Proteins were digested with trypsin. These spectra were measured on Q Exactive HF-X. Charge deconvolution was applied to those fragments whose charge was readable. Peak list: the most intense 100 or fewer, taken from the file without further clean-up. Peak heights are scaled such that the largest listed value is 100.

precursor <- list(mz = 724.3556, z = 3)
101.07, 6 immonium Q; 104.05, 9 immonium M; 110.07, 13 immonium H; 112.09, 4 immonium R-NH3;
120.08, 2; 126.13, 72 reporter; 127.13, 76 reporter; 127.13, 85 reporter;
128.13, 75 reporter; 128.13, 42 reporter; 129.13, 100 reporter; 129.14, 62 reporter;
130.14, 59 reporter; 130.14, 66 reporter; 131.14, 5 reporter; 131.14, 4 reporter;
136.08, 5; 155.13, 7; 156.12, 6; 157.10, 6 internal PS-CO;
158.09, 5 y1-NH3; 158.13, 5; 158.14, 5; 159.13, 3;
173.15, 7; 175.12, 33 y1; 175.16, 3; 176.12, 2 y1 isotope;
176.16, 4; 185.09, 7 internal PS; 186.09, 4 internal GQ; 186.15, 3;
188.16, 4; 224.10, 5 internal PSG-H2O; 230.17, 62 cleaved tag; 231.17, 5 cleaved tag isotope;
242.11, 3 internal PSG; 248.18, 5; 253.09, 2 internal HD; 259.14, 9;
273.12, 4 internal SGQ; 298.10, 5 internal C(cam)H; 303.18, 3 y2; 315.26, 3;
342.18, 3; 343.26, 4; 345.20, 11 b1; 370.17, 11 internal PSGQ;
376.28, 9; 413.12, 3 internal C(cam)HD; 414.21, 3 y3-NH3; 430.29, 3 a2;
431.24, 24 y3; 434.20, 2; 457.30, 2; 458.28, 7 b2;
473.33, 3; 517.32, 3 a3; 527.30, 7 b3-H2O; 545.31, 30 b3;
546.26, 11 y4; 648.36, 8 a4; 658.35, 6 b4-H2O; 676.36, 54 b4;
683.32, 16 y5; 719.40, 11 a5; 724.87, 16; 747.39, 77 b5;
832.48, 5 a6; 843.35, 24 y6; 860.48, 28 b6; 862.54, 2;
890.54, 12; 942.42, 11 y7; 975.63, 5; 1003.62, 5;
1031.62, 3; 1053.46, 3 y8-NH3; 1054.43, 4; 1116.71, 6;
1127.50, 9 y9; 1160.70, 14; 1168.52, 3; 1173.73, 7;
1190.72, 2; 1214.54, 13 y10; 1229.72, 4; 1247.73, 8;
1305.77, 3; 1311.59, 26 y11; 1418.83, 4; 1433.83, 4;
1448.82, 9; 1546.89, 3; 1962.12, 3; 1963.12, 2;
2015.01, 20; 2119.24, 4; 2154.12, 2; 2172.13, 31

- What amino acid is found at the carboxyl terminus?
  That is arginine (R).

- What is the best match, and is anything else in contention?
  #1 (tmt)-DLSMALPSGQVC(cam)HDQQR (confident, 99%)

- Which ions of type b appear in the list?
  b1, b2, b3, b4, b5 and b6.

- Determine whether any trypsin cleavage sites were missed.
  No, none.

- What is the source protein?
  NCK-interacting protein with SH3 domain (NCKIPSD, Q9NZQ3), residues 365 to 381.

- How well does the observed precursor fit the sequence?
  The theoretical value, m/z 724.3560, yields a relative error of -0.6 ppm.